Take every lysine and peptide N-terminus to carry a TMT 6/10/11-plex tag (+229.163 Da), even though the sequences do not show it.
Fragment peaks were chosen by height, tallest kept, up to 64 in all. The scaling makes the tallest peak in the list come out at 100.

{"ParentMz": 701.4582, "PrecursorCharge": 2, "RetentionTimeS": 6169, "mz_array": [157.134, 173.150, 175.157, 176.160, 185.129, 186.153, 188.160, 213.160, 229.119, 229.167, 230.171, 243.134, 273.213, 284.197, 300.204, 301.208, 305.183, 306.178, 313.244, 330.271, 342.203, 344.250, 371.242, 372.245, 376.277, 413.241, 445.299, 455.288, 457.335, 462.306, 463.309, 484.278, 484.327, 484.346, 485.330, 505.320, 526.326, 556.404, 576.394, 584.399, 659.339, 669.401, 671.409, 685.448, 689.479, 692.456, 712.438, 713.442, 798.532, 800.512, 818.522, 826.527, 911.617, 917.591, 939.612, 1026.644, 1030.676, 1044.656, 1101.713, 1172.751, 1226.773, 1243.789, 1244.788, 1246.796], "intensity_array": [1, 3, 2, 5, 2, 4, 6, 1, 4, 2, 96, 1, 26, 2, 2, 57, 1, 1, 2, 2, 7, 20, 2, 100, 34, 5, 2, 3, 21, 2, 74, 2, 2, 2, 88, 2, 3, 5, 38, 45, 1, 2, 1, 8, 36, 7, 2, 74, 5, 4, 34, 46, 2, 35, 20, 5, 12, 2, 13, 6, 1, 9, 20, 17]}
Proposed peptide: AAIVELISK [99%]
Modified residues: only the fixed ones
Chemical formula: C59[13C]8H118N12[15N]2O17
Calculated mass: 1400.9008 Da
Precursor error: +0.7 ppm
Backbone bonds with an ion: 8 of 8
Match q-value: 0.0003
Protein: Probable cytochrome P450 28a5 (Cyp28a5, Q9V419)
Stretches of unproven order: none
Labelled peaks: 157.134 = internal AI-CO, 185.129 = internal AI, 213.160 = internal IV, 229.119 = internal VE, 230.171 = whole tag, 243.134 = internal EL, 273.213 = a1, 284.197 = internal AIV, 301.208 = b1, 342.203 = internal IVE, 344.250 = a2, 372.245 = b2, 376.277 = y1, 413.241 = internal AIVE, 445.299 = y2-H2O, 455.288 = internal IVEL, 457.335 = a3, 463.309 = y2, 485.330 = b3, 556.404 = a4, 576.394 = y3, 584.399 = b4, 685.448 = a5, 689.479 = y4, 692.456 = precursor-H2O++, 713.442 = b5, 798.532 = a6, 800.512 = y5-H2O, 818.522 = y5, 826.527 = b6, 911.617 = a7, 917.591 = y6, 939.612 = b7, 1026.644 = b8, 1030.676 = y7, 1101.713 = y8

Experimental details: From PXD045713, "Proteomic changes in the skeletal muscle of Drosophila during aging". The sample analysed here came from Drosophila melanogaster. Recorded for this sample: run type: fraction series; strain: w1118; material: thorax (skeletal muscle), male; mixed conditions: age 1 week and 8 weeks; fraction: 13. The enzyme used for digestion was trypsin. Measured on Orbitrap Fusion (HCD).